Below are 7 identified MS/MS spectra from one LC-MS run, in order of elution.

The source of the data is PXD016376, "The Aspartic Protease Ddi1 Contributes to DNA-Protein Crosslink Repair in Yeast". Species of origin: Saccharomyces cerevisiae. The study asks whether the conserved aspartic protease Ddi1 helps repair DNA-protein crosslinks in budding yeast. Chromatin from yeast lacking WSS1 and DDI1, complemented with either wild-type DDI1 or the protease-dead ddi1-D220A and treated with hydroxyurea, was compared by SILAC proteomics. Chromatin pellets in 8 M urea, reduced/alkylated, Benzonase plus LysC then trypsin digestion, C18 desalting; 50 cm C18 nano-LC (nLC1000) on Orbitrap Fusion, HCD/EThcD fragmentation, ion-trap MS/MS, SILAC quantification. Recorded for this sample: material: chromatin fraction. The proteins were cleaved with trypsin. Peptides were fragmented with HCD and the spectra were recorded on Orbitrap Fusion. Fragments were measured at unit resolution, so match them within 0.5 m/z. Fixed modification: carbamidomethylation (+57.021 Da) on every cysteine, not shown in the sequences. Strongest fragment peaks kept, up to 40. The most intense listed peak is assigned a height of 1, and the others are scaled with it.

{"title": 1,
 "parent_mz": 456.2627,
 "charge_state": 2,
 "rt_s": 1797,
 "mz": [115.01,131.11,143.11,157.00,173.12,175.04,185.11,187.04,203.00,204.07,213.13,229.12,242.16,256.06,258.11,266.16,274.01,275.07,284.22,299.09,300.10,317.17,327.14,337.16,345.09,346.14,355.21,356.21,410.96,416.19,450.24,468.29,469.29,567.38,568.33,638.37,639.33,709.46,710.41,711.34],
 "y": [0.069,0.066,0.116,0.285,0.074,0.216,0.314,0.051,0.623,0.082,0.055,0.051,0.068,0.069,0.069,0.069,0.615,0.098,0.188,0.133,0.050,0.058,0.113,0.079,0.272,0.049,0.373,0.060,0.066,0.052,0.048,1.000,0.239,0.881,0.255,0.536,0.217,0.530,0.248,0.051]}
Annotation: 185.11 (y1+ +R[+10.0083]) | 284.22 (y2+ +V) | 355.21 (y3+ +A) | 468.29 (y4+ +I) | 567.38 (y5+ +V) | 638.37 (y6+ +A) | 709.46 (y7+ +A) | 203.00 (b2+ +SD) | 274.01 (b3+ +A) | 345.09 (b4+ +A) | 266.16 (y2-H2O+) | 337.16 (y3-H2O+) | 450.24 (y4-H2O+) | 256.06 (b3-H2O+) | 327.14 (b4-H2O+) | 175.04 (a2+) | 317.17 (a4+) | 416.19 (a5+) | 356.21 (y3+ M+1) | 469.29 (y4+ M+1) | 568.33 (y5+ M+1) | 639.33 (y6+ M+1) | 710.41 (y7+ M+1)
Matches:
* SDAAVIAVR[+10.0083] (prob. 99%)
Molecular formula: C32[13C]6H68N8[15N]4O13
Cleavages seen: 7 of 8
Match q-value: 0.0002

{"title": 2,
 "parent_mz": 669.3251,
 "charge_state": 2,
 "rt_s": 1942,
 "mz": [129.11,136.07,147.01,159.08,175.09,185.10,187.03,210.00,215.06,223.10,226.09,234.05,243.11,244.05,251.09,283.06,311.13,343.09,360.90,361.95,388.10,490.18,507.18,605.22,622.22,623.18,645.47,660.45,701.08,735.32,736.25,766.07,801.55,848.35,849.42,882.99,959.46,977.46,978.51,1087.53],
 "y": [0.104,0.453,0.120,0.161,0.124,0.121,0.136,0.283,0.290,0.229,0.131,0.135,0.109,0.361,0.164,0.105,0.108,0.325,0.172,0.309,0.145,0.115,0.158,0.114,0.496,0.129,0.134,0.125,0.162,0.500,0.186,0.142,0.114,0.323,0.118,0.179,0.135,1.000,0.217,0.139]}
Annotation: 507.18 (y5+) | 622.22 (y6+ +N[+0.9840]) | 735.32 (y7+ +I) | 848.35 (y8+ +I) | 977.46 (y9+ +E) | 175.09 (b2+ +SS) | 490.18 (b5+ +SVE) | 129.11 (y1-H2O+) | 605.22 (y6-NH3+) | 959.46 (y9-H2O+) | 244.05 (b3-H2O+) | 343.09 (b4-H2O+) | 147.01 (a2+ or y1+) | 234.05 (a3+ or y2+) | 660.45 (p-H2O++) | 623.18 (y6+ M+1) | 736.25 (y7+ M+1) | 849.42 (y8+ M+1) | 978.51 (y9+ M+1)
Matches:
* SSSVEIIN[+0.9840]GSESK (prob. 98%)
Molecular formula: C54H92N14O25
Cleavages seen: 6 of 12
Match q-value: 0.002

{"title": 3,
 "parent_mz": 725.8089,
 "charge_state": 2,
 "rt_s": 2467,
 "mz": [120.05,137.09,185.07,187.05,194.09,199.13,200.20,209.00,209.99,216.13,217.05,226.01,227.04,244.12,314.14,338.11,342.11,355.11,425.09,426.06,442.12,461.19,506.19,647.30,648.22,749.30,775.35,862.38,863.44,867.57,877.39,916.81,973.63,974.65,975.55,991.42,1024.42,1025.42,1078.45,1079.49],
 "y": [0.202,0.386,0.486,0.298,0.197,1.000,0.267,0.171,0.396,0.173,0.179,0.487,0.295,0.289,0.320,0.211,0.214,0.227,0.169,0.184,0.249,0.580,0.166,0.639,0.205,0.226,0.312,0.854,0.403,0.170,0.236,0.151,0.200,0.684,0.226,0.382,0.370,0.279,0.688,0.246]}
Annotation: 185.07 (y1+ +R[+10.0083]) | 314.14 (y2+ +E) | 461.19 (y3+ +F) | 647.30 (y4+ +W) | 775.35 (y5+ +Q) | 862.38 (y6+ +S) | 991.42 (y7+ +E) | 1078.45 (y8+ +S) | 244.12 (b2+ +EN) | 226.01 (b2-H2O+) | 355.11 (b3-H2O+) | 442.12 (b4-H2O+) | 216.13 (a2+) | 120.05 (F immonium) | 648.22 (y4+ M+1) | 863.44 (y6+ M+1) | 1079.49 (y8+ M+1)
Matches:
* ENESESQWFER[+10.0083] (prob. 99%)
Molecular formula: C55[13C]6H85N13[15N]4O24
Cleavages seen: 9 of 10
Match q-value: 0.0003

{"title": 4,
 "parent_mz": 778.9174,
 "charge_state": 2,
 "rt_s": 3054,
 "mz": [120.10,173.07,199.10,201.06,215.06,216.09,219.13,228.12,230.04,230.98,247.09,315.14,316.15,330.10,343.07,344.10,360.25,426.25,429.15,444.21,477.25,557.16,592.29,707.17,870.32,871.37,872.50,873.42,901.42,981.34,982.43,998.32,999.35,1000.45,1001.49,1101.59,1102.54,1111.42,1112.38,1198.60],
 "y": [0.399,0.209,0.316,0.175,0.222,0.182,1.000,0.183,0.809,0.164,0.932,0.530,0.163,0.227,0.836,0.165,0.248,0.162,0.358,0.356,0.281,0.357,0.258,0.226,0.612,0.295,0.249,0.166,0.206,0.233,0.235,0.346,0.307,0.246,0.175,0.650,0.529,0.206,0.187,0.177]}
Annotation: 444.21 (y4+) | 1101.59 (y10+) | 173.07 (b2+ +DG) | 230.04 (b3+ +G) | 343.07 (b4+ +L) | 426.25 (y4-H2O+) | 870.32 (b9-NH3+) | 315.14 (a4+) | 557.16 (y5+ or b6+) | 982.43 (b10-H2O+ or y9-H2O+) | 871.37 (b9-NH3+ M+1) | 1102.54 (y10+ M+1)
Matches:
* DGGLITQTTIISSDK[+8.0142] (prob. 99%)
Molecular formula: C59[13C]6H113N15[15N]2O26
Cleavages seen: 5 of 14
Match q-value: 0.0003

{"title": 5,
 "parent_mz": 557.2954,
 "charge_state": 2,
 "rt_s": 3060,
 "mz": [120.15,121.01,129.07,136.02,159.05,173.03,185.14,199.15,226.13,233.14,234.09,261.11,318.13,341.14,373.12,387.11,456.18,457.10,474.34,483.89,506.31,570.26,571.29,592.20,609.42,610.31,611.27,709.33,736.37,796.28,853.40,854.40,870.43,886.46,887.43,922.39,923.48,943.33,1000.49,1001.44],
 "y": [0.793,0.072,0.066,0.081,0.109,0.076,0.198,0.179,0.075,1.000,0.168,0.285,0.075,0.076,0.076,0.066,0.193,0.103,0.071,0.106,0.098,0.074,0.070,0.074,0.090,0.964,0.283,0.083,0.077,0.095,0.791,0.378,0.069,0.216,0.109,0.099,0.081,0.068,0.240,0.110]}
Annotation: 456.18 (y3+ +WDK[+8.0142]) | 610.31 (y5+ +PG) | 709.33 (y6+ +V) | 796.28 (y7+ +S) | 853.40 (y8+ +G) | 1000.49 (y9+ +F) | 261.11 (b2+ +LF) | 318.13 (b3+ +G) | 592.20 (y5-H2O+) | 387.11 (b4-H2O+) | 233.14 (a2+) | 120.15 (F immonium) | 159.05 (W immonium) | 611.27 (y5+ M+1) | 854.40 (y8+ M+1) | 1001.44 (y9+ M+1)
Matches:
* LFGSVPGWDK[+8.0142] (prob. 99%)
Molecular formula: C47[13C]6H76N10[15N]2O14
Cleavages seen: 6 of 9
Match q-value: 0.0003

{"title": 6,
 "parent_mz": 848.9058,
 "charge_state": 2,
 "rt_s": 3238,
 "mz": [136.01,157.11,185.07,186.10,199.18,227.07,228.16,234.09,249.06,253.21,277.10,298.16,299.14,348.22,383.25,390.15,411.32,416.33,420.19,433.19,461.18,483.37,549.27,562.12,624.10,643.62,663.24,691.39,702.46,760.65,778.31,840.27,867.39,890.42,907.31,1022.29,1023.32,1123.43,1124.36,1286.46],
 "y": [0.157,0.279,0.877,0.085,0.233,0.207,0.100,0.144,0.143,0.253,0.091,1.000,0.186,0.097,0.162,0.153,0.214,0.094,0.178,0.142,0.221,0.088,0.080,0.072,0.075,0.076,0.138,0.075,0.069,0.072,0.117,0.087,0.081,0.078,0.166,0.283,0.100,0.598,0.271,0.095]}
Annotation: 234.09 (y2+ +SK) | 420.19 (y3+ +W) | 549.27 (y4+ +E) | 663.24 (y5+ +N) | 778.31 (y6+ +D) | 907.31 (y7+ +E) | 1022.29 (y8+ +D) | 1123.43 (y9+ +T) | 562.12 (y9++) | 1286.46 (y10+ +Y) | 643.62 (y10++) | 185.07 (b2+ +IA) | 298.16 (b3+ +I) | 411.32 (b4+ +L) | 890.42 (y7-NH3+) | 691.39 (y11-H2O++) | 157.11 (a2+) | 383.25 (a4+) | 136.01 (Y immonium) | 1023.32 (y8+ M+1) | 1124.36 (y9+ M+1)
Matches:
* IAILYTDEDNEWSK (prob. 99%)
Molecular formula: C76H113N17O27
Cleavages seen: 11 of 13
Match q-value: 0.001

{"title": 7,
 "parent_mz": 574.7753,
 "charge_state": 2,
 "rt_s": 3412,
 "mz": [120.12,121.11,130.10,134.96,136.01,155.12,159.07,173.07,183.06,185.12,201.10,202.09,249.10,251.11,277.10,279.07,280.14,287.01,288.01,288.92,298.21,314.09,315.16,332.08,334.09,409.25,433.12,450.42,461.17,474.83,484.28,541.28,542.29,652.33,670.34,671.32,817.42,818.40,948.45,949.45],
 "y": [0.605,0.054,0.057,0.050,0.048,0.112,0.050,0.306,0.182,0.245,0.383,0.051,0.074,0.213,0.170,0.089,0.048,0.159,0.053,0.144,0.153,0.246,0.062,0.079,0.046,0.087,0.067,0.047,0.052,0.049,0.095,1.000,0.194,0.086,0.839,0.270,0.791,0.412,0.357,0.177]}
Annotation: 185.12 (y1+ +R[+10.0083]) | 298.21 (y2+ +I) | 484.28 (y3+ +W) | 541.28 (y4+ +G) | 670.34 (y5+ +E) | 817.42 (y6+ +F) | 409.25 (y6++) | 948.45 (y7+ +M) | 474.83 (y7++) | 201.10 (b2+ +EA) | 332.08 (b3+ +M) | 652.33 (y5-H2O+) | 183.06 (b2-H2O+) | 314.09 (b3-H2O+) | 461.17 (b4-H2O+) | 173.07 (a2+) | 120.12 (F immonium) | 159.07 (W immonium) | 542.29 (y4+ M+1) | 671.32 (y5+ M+1) | 818.40 (y6+ M+1) | 949.45 (y7+ M+1)
Matches:
* EAMFEGWIR[+10.0083] (prob. 99%)
Molecular formula: C46[13C]6H75N9[15N]4O14S
Cleavages seen: 7 of 8
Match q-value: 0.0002